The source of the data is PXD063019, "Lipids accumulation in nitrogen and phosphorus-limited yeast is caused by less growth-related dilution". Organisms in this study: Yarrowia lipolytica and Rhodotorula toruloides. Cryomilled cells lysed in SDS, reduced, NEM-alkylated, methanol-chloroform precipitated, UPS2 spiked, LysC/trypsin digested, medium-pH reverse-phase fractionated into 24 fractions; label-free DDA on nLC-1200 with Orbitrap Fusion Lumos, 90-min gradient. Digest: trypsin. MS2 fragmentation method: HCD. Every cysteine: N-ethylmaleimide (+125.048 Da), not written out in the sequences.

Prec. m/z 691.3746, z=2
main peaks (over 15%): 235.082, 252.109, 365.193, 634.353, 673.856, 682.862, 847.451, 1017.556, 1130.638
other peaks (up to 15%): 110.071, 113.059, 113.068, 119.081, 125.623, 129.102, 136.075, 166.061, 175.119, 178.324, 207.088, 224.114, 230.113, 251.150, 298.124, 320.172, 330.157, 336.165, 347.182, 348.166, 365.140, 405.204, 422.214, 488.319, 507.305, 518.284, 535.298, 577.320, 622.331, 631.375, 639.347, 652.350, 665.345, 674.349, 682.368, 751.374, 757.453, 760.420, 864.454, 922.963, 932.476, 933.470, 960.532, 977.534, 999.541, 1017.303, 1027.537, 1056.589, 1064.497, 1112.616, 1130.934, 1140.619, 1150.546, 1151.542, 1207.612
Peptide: NHLGLSELITER
Estimated probability: 99%
Competing matches: none in contention
Calculated mass: 1380.7361 Da | Share of listed intensity explained: 81% | Bond coverage: 10 of 11 | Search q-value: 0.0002 | Residues the ladder does not order: T10-E11
Peak labels: Imm-H at 110.071; y1 at 175.119; a2 at 224.114; b2-NH3 at 235.082; internal HL at 251.150; b2 at 252.109; b3-H2O at 347.182; b3-NH3 at 348.166; b3 at 365.193; y3 at 405.204; b4 at 422.214; a5 at 507.305; b5 at 535.298; b6 at 622.331; y5 at 631.375; y11^2+ at 634.353; p-H2O^2+ at 682.368; p-NH3^2+ at 682.862; b7 at 751.374; y6 at 760.420; y7 at 847.451; b8 at 864.454; y8 at 960.532; b9 at 977.534; y9-H2O at 999.541; y9 at 1017.556; y10 at 1130.638